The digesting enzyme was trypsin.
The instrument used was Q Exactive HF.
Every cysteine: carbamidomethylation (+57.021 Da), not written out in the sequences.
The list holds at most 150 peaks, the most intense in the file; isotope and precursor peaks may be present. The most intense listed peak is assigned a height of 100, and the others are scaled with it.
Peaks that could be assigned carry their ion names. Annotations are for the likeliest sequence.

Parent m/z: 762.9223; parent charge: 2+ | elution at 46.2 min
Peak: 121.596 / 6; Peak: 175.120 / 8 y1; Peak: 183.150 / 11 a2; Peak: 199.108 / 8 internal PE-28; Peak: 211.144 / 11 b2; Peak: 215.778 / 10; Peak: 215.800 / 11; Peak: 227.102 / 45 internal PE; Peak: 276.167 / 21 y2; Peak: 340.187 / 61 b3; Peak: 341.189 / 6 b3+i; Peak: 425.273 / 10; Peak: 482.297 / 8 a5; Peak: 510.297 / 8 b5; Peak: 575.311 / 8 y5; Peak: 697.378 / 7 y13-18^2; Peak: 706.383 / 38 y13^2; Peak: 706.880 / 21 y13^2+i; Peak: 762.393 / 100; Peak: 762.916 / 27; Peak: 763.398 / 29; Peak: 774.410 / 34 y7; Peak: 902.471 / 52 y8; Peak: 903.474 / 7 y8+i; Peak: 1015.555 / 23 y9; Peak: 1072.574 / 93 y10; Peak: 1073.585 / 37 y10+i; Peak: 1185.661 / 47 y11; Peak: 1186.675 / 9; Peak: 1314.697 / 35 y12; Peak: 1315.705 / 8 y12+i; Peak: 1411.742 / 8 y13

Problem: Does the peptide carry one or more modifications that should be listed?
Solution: No reportable modification.

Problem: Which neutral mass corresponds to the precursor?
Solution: 1523.830 Da [(m/z − 1.00728) × 2].

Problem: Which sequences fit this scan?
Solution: IPEIGLQAQGIETR
Estimated probability: 99%

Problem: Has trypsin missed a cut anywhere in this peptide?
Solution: Missed cleavages: none.

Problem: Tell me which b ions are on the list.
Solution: b2, b3 and b5.

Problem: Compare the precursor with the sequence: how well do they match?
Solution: Using the theoretical m/z of 762.9227, one obtains an error of -0.5 ppm.